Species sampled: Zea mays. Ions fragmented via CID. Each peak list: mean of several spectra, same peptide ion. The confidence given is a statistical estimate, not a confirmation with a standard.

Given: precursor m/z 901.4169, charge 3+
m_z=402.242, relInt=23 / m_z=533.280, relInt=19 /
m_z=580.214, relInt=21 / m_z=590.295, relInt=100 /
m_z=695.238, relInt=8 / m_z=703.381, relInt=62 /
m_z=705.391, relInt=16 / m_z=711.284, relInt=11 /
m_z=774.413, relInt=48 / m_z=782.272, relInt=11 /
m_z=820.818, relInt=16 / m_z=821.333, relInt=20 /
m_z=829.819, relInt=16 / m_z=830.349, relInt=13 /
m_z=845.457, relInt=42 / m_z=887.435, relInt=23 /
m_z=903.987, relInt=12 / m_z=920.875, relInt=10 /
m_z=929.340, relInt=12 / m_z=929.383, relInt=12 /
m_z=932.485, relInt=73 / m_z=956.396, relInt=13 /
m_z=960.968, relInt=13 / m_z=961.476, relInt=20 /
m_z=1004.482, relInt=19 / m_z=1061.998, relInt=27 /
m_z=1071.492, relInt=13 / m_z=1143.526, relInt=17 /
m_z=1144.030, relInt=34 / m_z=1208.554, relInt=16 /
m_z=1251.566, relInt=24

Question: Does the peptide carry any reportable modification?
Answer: No, none to report.

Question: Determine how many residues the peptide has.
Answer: Peptide length = 27 residues.

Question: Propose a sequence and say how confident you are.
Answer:
#1 AESEYDSFGTGHSSTTISAALGMAVGR (0.99)

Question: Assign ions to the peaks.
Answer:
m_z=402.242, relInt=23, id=y4 / m_z=533.280, relInt=19, id=y5 /
m_z=580.214, relInt=21, id=b5 / m_z=590.295, relInt=100, id=y6 /
m_z=695.238, relInt=8, id=b6 / m_z=703.381, relInt=62, id=y7 /
m_z=705.391, relInt=16, id=? / m_z=711.284, relInt=11, id=? /
m_z=774.413, relInt=48, id=y8 / m_z=782.272, relInt=11, id=b7 /
m_z=820.818, relInt=16, id=? / m_z=821.333, relInt=20, id=? /
m_z=829.819, relInt=16, id=? / m_z=830.349, relInt=13, id=? /
m_z=845.457, relInt=42, id=y9 / m_z=887.435, relInt=23, id=y19^2 /
m_z=903.987, relInt=12, id=? / m_z=920.875, relInt=10, id=? /
m_z=929.340, relInt=12, id=b8 / m_z=929.383, relInt=12, id=b18^2 /
m_z=932.485, relInt=73, id=y10 / m_z=956.396, relInt=13, id=? /
m_z=960.968, relInt=13, id=y20^2 / m_z=961.476, relInt=20, id=y20^2 M+1 /
m_z=1004.482, relInt=19, id=y21^2 / m_z=1061.998, relInt=27, id=y22^2 /
m_z=1071.492, relInt=13, id=? / m_z=1143.526, relInt=17, id=y23^2 /
m_z=1144.030, relInt=34, id=y23^2 M+1 / m_z=1208.554, relInt=16, id=? /
m_z=1251.566, relInt=24, id=y25^2

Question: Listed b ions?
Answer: b5, b6, b7, b8 and b18.

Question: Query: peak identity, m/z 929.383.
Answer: The m/z 929.383 peak is b18^2, meaning the first 18 residues (AESEYDSFGTGHSSTTIS), charge 2+.